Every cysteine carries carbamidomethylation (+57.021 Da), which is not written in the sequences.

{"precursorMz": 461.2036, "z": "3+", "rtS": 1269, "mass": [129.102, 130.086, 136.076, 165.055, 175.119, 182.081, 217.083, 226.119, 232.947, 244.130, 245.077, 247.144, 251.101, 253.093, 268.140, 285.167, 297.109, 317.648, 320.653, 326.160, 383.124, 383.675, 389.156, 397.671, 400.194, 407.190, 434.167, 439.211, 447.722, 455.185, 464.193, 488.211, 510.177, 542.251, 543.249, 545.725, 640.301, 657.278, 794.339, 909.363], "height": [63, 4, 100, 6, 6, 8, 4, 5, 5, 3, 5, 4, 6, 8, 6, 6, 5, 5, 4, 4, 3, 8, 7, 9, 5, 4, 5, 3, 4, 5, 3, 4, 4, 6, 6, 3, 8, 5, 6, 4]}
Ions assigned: 182.081 y1 +Y, 297.109 y2 +D, 434.167 y3 +H, 488.211 y7++, 545.725 y8++ +D, 407.190 b3 +YKD, 543.249 b8++, 400.194 internal DQR, 510.177 internal PCHD, 542.251 internal QRPC, 136.076 Y immonium
Peptide matches:
#1 YKDQRPCHDY | 75%
Observed mass: 1380.589 Da

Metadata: The digestion used trypsin. Tandem mass spectra were obtained on Q Exactive.